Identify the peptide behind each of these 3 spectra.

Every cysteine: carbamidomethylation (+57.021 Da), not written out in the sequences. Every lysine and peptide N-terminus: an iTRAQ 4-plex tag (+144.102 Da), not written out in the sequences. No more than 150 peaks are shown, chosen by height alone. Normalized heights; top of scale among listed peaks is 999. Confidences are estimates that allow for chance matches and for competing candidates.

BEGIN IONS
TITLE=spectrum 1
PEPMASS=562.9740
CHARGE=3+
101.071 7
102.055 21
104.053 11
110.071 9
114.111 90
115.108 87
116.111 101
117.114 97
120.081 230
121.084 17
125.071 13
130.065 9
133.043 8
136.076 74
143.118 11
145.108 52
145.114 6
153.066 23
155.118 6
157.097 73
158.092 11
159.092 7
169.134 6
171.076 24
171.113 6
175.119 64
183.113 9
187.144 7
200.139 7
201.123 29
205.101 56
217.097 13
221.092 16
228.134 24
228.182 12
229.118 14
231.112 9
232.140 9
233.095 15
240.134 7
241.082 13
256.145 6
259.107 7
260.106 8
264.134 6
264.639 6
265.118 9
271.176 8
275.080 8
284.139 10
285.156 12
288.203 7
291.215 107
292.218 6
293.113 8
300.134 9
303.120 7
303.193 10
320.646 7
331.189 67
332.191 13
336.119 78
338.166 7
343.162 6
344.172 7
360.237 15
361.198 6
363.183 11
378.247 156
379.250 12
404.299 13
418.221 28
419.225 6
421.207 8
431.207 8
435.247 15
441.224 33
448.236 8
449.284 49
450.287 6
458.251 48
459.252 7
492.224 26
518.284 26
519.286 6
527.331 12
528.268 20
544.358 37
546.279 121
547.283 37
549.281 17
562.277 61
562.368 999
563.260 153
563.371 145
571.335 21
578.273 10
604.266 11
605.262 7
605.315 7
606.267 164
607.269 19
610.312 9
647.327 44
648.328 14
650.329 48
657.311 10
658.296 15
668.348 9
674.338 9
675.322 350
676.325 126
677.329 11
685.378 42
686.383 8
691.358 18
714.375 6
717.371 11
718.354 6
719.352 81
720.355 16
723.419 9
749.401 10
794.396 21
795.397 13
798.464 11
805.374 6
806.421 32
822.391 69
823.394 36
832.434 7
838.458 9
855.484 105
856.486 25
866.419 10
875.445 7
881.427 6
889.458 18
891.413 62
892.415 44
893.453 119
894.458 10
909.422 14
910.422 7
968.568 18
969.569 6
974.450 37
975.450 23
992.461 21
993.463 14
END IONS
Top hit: SMENILGLNLPWR
Certainty: 0.99
Residues whose order the peaks leave open: none
Fragment annotation: b4 606.267, y7 855.484, reporter ion 116.111, reporter ion 117.114, reporter ion 114.111, reporter ion 115.108, b5 719.352, y1 175.119, cleaved tag 145.108, y3 458.251, y5 685.378, y3-NH3 441.224, b3 492.224, y7 M+1 856.486, E immonium 102.055, y4 571.335, b4 M+1 607.269, a5 691.358, b7 889.458, y8 968.568, b5 M+1 720.355, internal GLN 285.156, M immonium 104.053, y6 798.464, b2 363.183, y1-NH3 158.092, a4 578.273, y7-NH3 838.458, b1 232.140, y5-NH3 668.348, y5 M+1 686.383, y2-NH3 344.172, W immonium 159.092, y3 M+1 459.252, b6 832.434, y2 361.198, y8 M+1 969.569

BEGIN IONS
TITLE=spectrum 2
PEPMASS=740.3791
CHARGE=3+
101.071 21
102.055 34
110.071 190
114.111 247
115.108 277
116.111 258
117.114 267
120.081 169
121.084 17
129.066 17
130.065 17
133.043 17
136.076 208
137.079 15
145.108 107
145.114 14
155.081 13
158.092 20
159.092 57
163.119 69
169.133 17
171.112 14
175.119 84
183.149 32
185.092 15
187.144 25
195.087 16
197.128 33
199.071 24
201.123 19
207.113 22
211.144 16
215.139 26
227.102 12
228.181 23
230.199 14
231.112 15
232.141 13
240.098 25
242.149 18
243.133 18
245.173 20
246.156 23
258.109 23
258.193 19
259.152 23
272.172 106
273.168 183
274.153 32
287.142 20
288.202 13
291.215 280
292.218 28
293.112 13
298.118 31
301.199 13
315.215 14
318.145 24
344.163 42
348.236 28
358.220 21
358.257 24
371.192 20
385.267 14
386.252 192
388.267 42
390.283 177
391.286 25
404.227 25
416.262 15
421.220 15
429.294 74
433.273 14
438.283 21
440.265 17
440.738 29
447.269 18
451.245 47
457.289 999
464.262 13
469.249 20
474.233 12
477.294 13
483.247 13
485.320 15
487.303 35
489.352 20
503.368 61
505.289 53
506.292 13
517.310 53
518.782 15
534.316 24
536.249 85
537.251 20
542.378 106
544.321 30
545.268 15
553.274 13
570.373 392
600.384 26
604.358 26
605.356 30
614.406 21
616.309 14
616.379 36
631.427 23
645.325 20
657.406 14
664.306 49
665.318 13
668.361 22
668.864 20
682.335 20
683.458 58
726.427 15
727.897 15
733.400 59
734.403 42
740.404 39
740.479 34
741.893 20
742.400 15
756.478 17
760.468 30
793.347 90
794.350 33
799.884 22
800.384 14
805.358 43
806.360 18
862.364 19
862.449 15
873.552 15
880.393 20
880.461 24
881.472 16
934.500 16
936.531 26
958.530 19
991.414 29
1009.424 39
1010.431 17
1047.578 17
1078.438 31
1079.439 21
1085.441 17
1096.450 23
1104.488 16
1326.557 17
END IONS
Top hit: EFDQESESFTLEQIVK at M+2
Certainty: 0.99
Residues whose order the peaks leave open: S6-E7, F9-T10
Fragment annotation: y1 291.215, reporter ion 115.108, reporter ion 117.114, reporter ion 116.111, reporter ion 114.111, y2 390.283, F immonium 120.081, cleaved tag 145.108, b5 793.347, b3 536.249, y3 503.368, b4 664.306, b7 1009.424, E immonium 102.055, b5 M+1 794.350, b1 274.153, b8-H2O 1078.438, y5 760.468, b7-H2O 991.414, y1 M+1 292.218, y2 M+1 391.286, y4 631.427, b8 1096.450, a1 246.156, Q immonium 101.071, y4-NH3 614.406, b8-H2O M+1 1079.439, internal LEQ 371.192, b3 M+1 537.251, b6-H2O 862.364, b7 M+1 1010.431, b10-H2O 1326.557, F immonium M+1 121.084, y6 873.552, b2 421.220

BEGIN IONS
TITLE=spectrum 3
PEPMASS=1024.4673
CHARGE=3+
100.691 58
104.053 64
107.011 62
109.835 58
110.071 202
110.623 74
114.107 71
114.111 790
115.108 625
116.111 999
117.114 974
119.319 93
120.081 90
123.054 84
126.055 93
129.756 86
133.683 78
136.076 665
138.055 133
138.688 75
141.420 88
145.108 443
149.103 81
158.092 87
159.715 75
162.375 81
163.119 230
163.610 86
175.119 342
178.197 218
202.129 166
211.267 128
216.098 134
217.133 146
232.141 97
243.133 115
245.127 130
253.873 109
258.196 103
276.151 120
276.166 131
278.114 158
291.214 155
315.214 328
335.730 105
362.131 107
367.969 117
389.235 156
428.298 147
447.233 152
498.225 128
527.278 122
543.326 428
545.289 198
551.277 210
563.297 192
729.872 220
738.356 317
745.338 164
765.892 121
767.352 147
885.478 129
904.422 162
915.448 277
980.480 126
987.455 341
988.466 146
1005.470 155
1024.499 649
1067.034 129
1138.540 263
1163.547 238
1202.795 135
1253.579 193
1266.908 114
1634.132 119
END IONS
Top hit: MLSSPEDTMYYNQLN(deam)GTLEYQGSQR at M+1
Certainty: 0.90
Residues whose order the peaks leave open: P5-D7, M9-L14, G16-T17, L18-E19, Y20-Q21, G22-Q24
Fragment annotation: reporter ion 116.111, reporter ion 117.114, reporter ion 114.111, Y immonium 136.076, reporter ion 115.108, cleaved tag 145.108, y1 175.119, b8-H2O 987.455, y6 738.356, y10 1138.540, b4-H2O 545.289, y11 1253.579, b4 563.297, b7 904.422, b2 389.235, b8 1005.470, y4 447.233, b8-H2O M+1 988.466, y8 980.480, b1 276.151, y1-NH3 158.092, reporter ion 114.107, M immonium 104.053

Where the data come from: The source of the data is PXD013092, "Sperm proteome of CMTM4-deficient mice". The material is from Mus musculus. Pooled sperm proteins reduced with DTT, alkylated with iodoacetamide, trypsin digested overnight, iTRAQ labelled; analysed on a Q Exactive. Sample conditions: material: sperm; itraq mix: Cmtm4 knockout and wild type. The proteins were cleaved with trypsin. Spectrometer: Q Exactive.